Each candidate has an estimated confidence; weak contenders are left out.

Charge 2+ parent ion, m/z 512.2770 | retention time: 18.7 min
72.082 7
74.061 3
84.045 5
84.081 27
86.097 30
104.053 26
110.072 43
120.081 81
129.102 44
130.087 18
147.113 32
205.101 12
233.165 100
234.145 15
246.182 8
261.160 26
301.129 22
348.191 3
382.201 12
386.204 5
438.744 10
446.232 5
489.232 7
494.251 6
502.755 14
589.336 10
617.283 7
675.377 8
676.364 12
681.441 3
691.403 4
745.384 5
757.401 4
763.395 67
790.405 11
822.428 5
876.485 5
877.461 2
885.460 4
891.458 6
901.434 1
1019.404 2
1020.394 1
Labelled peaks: 84.05: immonium E-H2O, 84.08: immonium K-NH3, 86.10: immonium L/I, 120.08: immonium F, 129.10: y1-H2O+, 130.09: y1-NH3+, 147.11: y1+, 233.17: a2+, 261.16: b2+, 348.19: b3+, 382.20: y7++, 386.20: y3-H2O+, 438.74: y8++, 589.34: y5+, 676.36: y6+, 745.38: y7-H2O+, 763.40: y7+, 876.49: y8+
Suggested sequence: FLSSGKEQK - high, 99%
PTMs: none; Chemical formula: C45H74N12O15; Calculated mass: 1022.5397 Da; Explained intensity: 69%; Bond coverage: 5 of 8; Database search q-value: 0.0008; Source protein: Death-inducer obliterator 1 (Dido1, Q8C9B9); Organism: Mus musculus; Order not shown by the fragments: G5-Q8

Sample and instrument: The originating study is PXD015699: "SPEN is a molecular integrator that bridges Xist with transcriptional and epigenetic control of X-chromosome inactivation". Taxonomy: Mus musculus. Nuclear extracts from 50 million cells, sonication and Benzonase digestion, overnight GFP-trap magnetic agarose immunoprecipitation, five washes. Recorded for this sample: material: nuclear extract; extract: GFP-trap immunoprecipitate. Cleaved with trypsin. Acquired on Q Exactive HF-X with HCD.